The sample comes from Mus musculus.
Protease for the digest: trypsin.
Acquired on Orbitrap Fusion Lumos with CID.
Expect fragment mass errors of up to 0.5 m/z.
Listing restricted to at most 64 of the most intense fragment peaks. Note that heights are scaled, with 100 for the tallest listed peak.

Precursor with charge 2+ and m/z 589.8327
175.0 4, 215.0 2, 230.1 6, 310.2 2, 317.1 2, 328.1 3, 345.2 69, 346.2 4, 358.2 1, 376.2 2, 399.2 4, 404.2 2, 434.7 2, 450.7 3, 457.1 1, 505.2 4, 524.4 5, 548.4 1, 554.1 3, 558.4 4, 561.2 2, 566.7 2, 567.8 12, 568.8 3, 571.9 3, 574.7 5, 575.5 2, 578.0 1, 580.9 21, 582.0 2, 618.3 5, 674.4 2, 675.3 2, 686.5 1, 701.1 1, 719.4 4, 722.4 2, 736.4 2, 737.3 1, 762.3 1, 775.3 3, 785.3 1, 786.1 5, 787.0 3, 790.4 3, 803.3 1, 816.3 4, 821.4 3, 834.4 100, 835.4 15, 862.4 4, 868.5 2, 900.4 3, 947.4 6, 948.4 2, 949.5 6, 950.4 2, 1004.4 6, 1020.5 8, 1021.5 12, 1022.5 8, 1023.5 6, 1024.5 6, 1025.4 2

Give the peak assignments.
175.0  y1 +R
345.2  y3 +LG
775.3  y7
862.4  y8 +S
505.2  b3 +(+229.16)-SST
618.3  b4 +L
719.4  b5 +T
834.4  b6 +D
947.4  b7 +L
1004.4  b8 +G
328.1  y3-NH3
816.3  b6-H2O
376.2  a2
580.9  precursor-H2O++
835.4  b6 isotope
948.4  b7 isotope

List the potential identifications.
(+229.16)-SSTLTDLGR - 0.99

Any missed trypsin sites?
No, none.

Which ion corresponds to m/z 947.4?
m/z 947.4 is identified as b7, representing the first 7 residues (SSTLTDL), charge 1+.